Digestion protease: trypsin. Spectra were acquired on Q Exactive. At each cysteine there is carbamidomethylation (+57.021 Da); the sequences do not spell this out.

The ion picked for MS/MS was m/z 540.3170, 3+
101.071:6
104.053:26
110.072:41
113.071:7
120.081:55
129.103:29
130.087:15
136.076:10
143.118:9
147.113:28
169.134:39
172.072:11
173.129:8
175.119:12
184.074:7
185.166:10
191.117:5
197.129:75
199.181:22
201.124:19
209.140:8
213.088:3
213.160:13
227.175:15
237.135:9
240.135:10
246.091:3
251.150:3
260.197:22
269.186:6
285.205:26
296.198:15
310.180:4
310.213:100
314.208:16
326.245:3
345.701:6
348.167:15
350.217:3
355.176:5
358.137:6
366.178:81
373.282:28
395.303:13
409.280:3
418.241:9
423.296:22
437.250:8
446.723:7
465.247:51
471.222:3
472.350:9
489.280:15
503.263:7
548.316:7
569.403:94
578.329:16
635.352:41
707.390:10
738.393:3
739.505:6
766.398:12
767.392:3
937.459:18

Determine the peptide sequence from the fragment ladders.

Charge 3+ and m/z 540.3170 put the neutral mass of the precursor at 1617.929 Da.

The y-ion series, read from the C-terminus, with a start of 19.018 (water plus a proton):
y1 147.113: +128.095 = K
y2 260.197: +113.084 = L/I
y3 373.282: +113.085 = L/I
y4 472.350: +99.068 = V
y5 569.403: +97.053 = P
y7 739.505: +170.102 = a gap consistent with A + V, or G + L/I
Mass difference, last y ion to MH+: 879.43 = an unread stretch

Here is the b series, read from the N-terminus and starting from a proton (1.007):
b ion 366.178: +365.171 = an unread stretch
b ion 465.247: +99.069 = V
b ion 578.329: +113.082 = L/I
b ion 635.352: +57.023 = G
b ion 766.398: +131.046 = M
b ion 937.459: +171.061 = a gap consistent with G + N

From b 766.398, y 739.505 and the neutral mass: 114.04 = N
From b 937.459, y 739.505 and the neutral mass: 57.02 = G
From b 937.459, y 569.403 and the neutral mass: 113.08 = L/I

Putting the steps together: <gap 365.171>VLGMNGLPVLLK. This is not a full sequence. I and L are not distinguished.

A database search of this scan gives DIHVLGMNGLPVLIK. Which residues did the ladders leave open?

365.171 Da is DIH, whose residues add up to 365.170.
The peptide's calculated mass is 1617.928 Da.

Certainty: 0.99
Fragment matches: 147.113 = y1 | 260.197 = y2 | 373.282 = y3 | 472.350 = y4 | 569.403 = y5 | 285.205 = y5++ | 739.505 = y7 | 366.178 = b3 | 465.247 = b4 | 578.329 = b5 | 635.352 = b6 | 766.398 = b7 | 937.459 = b9 | 129.103 = y1-H2O | 130.087 = y1-NH3 | 348.167 = b3-H2O | 201.124 = a2 | 437.250 = a4 | 738.393 = a7 | 169.134 = int PV-CO | 172.072 = int NG | 185.166 = int VL-CO | 197.129 = int PV | 199.181 = int LI-CO | 209.140 = int HV-CO | 213.160 = int VL | 227.175 = int LI | 237.135 = int HV | 246.091 = int MN | 251.150 = int IH | 310.213 = int LPV | 326.245 = int VLI | 350.217 = int IHV | 423.296 = int LPVL | 104.053 = M immonium | 110.072 = H immonium